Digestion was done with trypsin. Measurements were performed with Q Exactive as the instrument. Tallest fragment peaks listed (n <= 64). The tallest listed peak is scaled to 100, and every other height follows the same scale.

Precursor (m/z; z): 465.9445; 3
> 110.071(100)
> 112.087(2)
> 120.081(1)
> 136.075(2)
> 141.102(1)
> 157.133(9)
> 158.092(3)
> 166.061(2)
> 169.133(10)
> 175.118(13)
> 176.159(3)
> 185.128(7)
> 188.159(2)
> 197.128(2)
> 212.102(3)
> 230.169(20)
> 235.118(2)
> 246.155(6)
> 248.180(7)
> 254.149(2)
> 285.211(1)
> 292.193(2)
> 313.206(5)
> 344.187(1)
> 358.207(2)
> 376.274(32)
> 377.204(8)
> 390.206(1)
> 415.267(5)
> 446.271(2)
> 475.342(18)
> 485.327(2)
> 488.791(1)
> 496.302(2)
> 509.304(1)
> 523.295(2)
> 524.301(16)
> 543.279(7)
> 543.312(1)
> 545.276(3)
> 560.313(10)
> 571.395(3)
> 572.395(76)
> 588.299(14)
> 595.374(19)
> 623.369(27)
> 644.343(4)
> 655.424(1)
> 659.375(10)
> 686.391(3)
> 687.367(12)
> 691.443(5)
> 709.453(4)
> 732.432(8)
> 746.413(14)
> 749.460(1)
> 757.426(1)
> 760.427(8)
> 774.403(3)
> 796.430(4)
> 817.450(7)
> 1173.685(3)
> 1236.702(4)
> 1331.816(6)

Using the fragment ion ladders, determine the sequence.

Given a precursor m/z of 465.9445 and a charge of 3+, the neutral mass equals 1394.812 Da.

Here is the y series, read from the C-terminus and starting from water plus a proton (19.018):
y1 376.274: +357.256 = K(+229.16)
y2 475.342: +99.068 = V
y3 572.395: +97.053 = P
y4 709.453: +137.058 = H
Spacing between the final y ion and MH+: 686.37 = a gap of unknown composition

Stepping through the b ions from the N-terminus, beginning from a proton (1.007):
b1 377.204: +376.197 = M(+15.99) with the terminal +229.16
b3 588.299: +211.095 = a gap that could be N + P
b4 687.367: +99.068 = V

That gives [+229.1629]-M[+15.9949][211.095 Da]VHPVK[+229.1629]; these steps do not settle the rest.

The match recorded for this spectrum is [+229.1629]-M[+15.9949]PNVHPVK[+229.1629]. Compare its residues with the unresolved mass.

PN accounts for the 211.095 gap (calc. 211.096).
The peptide's calculated mass is 1394.811 Da.

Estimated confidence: 99%
Peak assignments:
* 110.071 = immonium H
* 169.133 = internal PV-CO
* 197.128 = internal PV
* 212.102 = internal PN
* 230.169 = cleaved tag
* 235.118 = internal HP
* 376.274 = y1
* 377.204 = b1
* 475.342 = y2
* 524.301 = b3-CH4SO
* 572.395 = y3
* 588.299 = b3
* 623.369 = b4-CH4SO
* 659.375 = a4
* 687.367 = b4
* 691.443 = y4-H2O
* 709.453 = y4
* 760.427 = b5-CH4SO